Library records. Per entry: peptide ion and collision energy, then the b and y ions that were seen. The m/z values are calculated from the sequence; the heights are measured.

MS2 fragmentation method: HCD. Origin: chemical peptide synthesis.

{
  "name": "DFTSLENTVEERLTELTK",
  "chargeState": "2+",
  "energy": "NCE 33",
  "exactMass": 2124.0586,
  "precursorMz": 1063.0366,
  "peakList": [[147.113, 47, "y1"], [248.160, 84, "y2"], [263.103, 100, "b2"], [361.245, 44, "y3"], [364.150, 42, "b3"], [451.182, 20, "b4"], [490.287, 23, "y4"], [564.266, 11, "b5"], [693.309, 17, "b6"], [704.419, 10, "y6"], [716.886, 19, "y12^2+"], [781.407, 12, "y13^2+"], [837.949, 12, "y14^2+"], [860.520, 26, "y7"], [881.465, 31, "y15^2+"], [908.400, 11, "b8"], [931.989, 30, "y16^2+"], [989.563, 33, "y8"], [1005.523, 18, "y17^2+"], [1118.605, 46, "y9"], [1217.674, 43, "y10"], [1318.721, 39, "y11"], [1421.654, 11, "b12"], [1432.764, 65, "y12"], [1561.807, 63, "y13"], [1674.891, 15, "y14"], [1761.923, 16, "y15"], [1764.829, 19, "b15"]]
}

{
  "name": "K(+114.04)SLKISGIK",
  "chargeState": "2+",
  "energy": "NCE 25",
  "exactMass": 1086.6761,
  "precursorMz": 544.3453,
  "peakList": [[147.113, 78, "y1"], [260.197, 10, "y2"], [317.218, 10, "y3"], [330.177, 20, "b2"], [404.250, 26, "y4"], [443.261, 13, "b3"], [471.293, 16, "b8^2+"], [517.334, 20, "y5"], [645.429, 20, "y6"], [684.440, 21, "b5"], [758.513, 39, "y7"], [828.494, 26, "b7"], [845.545, 31, "y8"], [941.578, 100, "b8"]]
}

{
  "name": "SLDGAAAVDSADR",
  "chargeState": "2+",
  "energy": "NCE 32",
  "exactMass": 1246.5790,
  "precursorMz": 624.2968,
  "peakList": [[175.119, 25, "y1"], [201.123, 38, "b2"], [290.146, 3, "y2"], [316.150, 15, "b3"], [361.183, 3, "y3"], [373.172, 6, "b4"], [444.209, 7, "b5"], [448.215, 49, "y4"], [515.246, 5, "b6"], [563.242, 42, "y5"], [586.283, 3, "b7"], [662.310, 54, "y6"], [733.348, 84, "y7"], [804.385, 100, "y8"], [875.422, 18, "y9"], [932.443, 46, "y10"], [1047.470, 70, "y11"]]
}

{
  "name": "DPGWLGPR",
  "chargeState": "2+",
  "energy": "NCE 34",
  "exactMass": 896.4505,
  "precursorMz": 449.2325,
  "peakList": [[175.119, 13, "y1"], [213.087, 29, "b2"], [270.108, 31, "b3"], [272.172, 10, "y2"], [329.193, 79, "y3"], [391.719, 39, "y7^2+"], [442.277, 100, "y4"], [456.188, 9, "b4"], [569.272, 3, "b5"], [628.357, 30, "y5"], [685.378, 71, "y6"], [782.431, 2, "y7"]]
}

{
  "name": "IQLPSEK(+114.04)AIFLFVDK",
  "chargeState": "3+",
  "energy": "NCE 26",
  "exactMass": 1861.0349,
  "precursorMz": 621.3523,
  "peakList": [[147.113, 2, "y1"], [242.150, 65, "b2"], [262.140, 5, "y2"], [355.234, 25, "b3"], [361.208, 3, "y3"], [384.718, 2, "y6^2+"], [441.260, 2, "y7^2+"], [455.753, 3, "b7^2+"], [491.272, 5, "b8^2+"], [508.277, 10, "y4"], [539.319, 1, "b5"], [547.814, 3, "b9^2+"], [597.848, 4, "y9^2+"], [621.361, 37, "y5"], [668.361, 5, "b6"], [677.890, 1, "b11^2+"], [705.885, 4, "y11^2+"], [754.411, 78, "y12^2+"], [768.429, 38, "y6"], [810.953, 100, "y13^2+"], [874.983, 7, "y14^2+"], [881.513, 18, "y7"], [910.499, 1, "b7"], [952.550, 12, "y8"], [981.536, 7, "b8"], [1094.620, 2, "b9"]]
}

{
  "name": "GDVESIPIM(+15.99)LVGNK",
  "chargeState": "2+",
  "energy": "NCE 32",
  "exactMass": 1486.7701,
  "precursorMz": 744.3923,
  "peakList": [[147.113, 5, "y1"], [173.056, 2, "b2"], [261.156, 2, "y2"], [272.124, 18, "b3"], [318.177, 14, "y3"], [401.167, 7, "b4"], [417.246, 8, "y4"], [444.255, 9, "y8^2+"], [488.199, 9, "b5"], [530.330, 7, "y5"], [601.283, 3, "b6"], [677.365, 9, "y6"], [790.449, 2, "y7"], [887.502, 100, "y8"], [1000.586, 8, "y9"], [1087.618, 12, "y10"], [1216.661, 5, "y11"]]
}

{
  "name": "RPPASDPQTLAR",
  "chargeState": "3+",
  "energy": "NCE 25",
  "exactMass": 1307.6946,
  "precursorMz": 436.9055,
  "peakList": [[175.119, 10, "y1"], [246.156, 9, "y2"], [254.161, 10, "b2"], [312.659, 4, "b6^2+"], [343.203, 41, "y6^2+"], [359.240, 13, "y3"], [361.185, 6, "b7^2+"], [422.251, 10, "b4"], [460.288, 55, "y4"], [509.283, 11, "b5"], [588.346, 12, "y5"], [624.310, 100, "b6"], [685.399, 14, "y6"], [849.421, 7, "b8"]]
}

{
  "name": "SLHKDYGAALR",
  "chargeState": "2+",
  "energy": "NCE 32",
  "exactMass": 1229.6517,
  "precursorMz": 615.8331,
  "peakList": [[175.119, 12, "y1"], [201.123, 3, "b2"], [288.203, 3, "y2"], [338.182, 30, "b3"], [359.240, 1, "y3"], [430.277, 2, "y4"], [447.246, 9, "y8^2+"], [466.277, 7, "b4"], [487.299, 8, "y5"], [515.775, 100, "y9^2+"], [572.317, 6, "y10^2+"], [581.304, 5, "b5"], [650.362, 29, "y6"], [744.367, 1, "b6"], [765.389, 54, "y7"], [893.484, 48, "y8"], [943.463, 1, "b9"], [1030.543, 9, "y9"]]
}

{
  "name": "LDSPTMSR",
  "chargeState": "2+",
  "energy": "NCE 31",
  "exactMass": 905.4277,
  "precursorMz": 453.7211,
  "peakList": [[175.119, 11, "y1"], [229.118, 57, "b2"], [262.151, 9, "y2"], [296.150, 38, "y5^2+"], [316.150, 7, "b3"], [339.666, 9, "y6^2+"], [393.191, 20, "y3"], [494.239, 47, "y4"], [591.292, 79, "y5"], [678.324, 100, "y6"], [793.351, 54, "y7"]]
}

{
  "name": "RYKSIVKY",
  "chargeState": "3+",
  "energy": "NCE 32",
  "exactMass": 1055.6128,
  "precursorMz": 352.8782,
  "peakList": [[182.081, 48, "y1"], [268.153, 29, "b4^2+"], [310.176, 100, "y2"], [320.172, 70, "b2"], [324.695, 6, "b5^2+"], [409.245, 35, "y3"], [438.277, 4, "b7^2+"], [448.267, 86, "b3"], [522.329, 8, "y4"], [535.299, 24, "b4"], [609.361, 4, "y5"], [648.383, 19, "b5"], [747.451, 13, "b6"]]
}

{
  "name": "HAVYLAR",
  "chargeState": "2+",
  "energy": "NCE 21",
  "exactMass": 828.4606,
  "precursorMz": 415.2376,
  "peakList": [[175.119, 10, "y1"], [209.103, 87, "b2"], [246.156, 2, "y2"], [308.172, 14, "b3"], [359.240, 4, "y3"], [471.235, 3, "b4"], [522.303, 32, "y4"], [584.319, 4, "b5"], [621.372, 100, "y5"], [655.356, 5, "b6"], [692.409, 79, "y6"]]
}

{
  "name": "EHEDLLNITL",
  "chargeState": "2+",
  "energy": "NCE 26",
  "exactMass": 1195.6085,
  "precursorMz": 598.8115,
  "peakList": [[132.102, 9, "y1"], [233.150, 76, "y2"], [267.109, 5, "b2"], [346.234, 3, "y3"], [369.177, 3, "b6^2+"], [396.151, 1, "b3"], [426.198, 15, "b7^2+"], [482.740, 10, "b8^2+"], [511.178, 3, "b4"], [533.264, 26, "b9^2+"], [624.262, 16, "b5"], [737.346, 26, "b6"], [851.389, 100, "b7"], [964.473, 73, "b8"], [1065.521, 8, "b9"]]
}

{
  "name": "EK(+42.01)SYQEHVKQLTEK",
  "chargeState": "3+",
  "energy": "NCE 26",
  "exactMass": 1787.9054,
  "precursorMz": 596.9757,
  "peakList": [[147.113, 2, "y1"], [276.155, 1, "y2"], [300.155, 4, "b2"], [373.724, 1, "y6^2+"], [377.203, 1, "y3"], [491.788, 4, "y8^2+"], [556.309, 6, "y9^2+"], [618.346, 2, "y5"], [620.338, 12, "y10^2+"], [701.870, 23, "y11^2+"], [745.386, 100, "y12^2+"], [821.907, 1, "b13^2+"], [830.439, 2, "y13^2+"], [845.509, 1, "y7"]]
}

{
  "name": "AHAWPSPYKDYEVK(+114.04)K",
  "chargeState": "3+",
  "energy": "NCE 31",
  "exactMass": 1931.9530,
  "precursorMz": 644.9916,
  "peakList": [[147.113, 11, "y1"], [209.103, 100, "b2"], [280.140, 57, "b3"], [282.140, 2, "b5^2+"], [325.656, 3, "b6^2+"], [389.251, 17, "y2"], [466.220, 23, "b4"], [488.319, 11, "y3"], [512.277, 10, "y7^2+"], [563.273, 2, "b5"], [577.275, 7, "b10^2+"], [593.809, 3, "y8^2+"], [617.362, 8, "y4"], [642.335, 41, "y9^2+"], [650.305, 13, "b6"], [685.851, 13, "y10^2+"], [723.328, 4, "b12^2+"], [734.378, 87, "y11^2+"], [772.862, 3, "b13^2+"], [780.425, 16, "y5"], [827.417, 36, "y12^2+"], [862.936, 50, "y13^2+"], [895.452, 37, "y6"], [910.421, 10, "b8"], [1023.547, 14, "y7"], [1186.610, 4, "y8"], [1283.663, 12, "y9"], [1370.695, 3, "y10"], [1467.748, 4, "y11"]]
}